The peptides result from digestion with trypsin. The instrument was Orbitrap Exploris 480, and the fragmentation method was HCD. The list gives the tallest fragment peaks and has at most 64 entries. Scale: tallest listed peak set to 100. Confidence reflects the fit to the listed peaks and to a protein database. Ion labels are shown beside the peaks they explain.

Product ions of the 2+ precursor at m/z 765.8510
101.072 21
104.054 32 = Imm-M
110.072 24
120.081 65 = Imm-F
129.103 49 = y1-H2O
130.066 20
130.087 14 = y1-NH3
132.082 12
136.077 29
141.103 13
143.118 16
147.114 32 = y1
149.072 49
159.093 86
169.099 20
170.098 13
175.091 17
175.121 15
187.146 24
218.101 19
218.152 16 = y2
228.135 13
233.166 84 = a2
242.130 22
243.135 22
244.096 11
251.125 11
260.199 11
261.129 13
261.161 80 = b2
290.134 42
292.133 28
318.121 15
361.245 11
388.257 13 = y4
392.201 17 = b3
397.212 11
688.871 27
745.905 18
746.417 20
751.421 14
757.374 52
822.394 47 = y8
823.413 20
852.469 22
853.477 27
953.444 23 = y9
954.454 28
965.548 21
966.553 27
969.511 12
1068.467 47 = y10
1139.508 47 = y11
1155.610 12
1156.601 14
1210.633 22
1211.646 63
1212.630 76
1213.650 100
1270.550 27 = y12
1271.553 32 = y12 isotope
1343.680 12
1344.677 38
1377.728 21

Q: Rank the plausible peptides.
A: LFMADMGDFDAVAK
Match confidence: strong, 90%